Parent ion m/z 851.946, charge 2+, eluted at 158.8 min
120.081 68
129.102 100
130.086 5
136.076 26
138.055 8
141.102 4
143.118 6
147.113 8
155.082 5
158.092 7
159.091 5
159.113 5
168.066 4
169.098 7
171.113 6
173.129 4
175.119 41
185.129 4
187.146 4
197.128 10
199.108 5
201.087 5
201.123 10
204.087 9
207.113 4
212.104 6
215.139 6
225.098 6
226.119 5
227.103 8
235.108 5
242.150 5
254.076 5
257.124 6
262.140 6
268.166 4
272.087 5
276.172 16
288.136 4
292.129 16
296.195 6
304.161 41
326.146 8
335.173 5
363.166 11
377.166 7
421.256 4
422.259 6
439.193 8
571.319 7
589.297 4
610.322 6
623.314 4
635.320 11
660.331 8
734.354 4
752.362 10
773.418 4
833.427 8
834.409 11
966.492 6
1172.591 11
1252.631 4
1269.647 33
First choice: ASFKPPTSNIALGDER
Certainty: very likely
Mods: none
Formula: C74H119N21O25
Monoisotopic mass: 1701.8686 Da
Cleavages seen: 7 of 15
Protein match: EF-hand domain-containing protein (CHLRE_10g466650v5, A8I1S7)
Protein's organism: Chlamydomonas reinhardtii
Peptide ends: one end was not made by the enzyme
Fragment ions: {"175.119": "y1", "304.161": "y2", "589.297": "y5", "660.331": "y6", "773.418": "y7", "1172.591": "y11", "1269.647": "y12", "635.320": "y12++", "158.092": "y1-NH3", "1252.631": "y12-NH3", "288.136": "b3-H2O", "242.150": "int. ALG", "610.322": "int. PPTSNI", "120.081": "imm. F"}

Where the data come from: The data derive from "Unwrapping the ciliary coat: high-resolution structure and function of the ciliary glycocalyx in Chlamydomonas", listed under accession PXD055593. Taxon: Chlamydomonas reinhardtii. The sample: strain: M32; genotype: wild type; material: isolated cilia. Protein digestion was performed with trypsin. Acquisition: HCD on Q Exactive HF.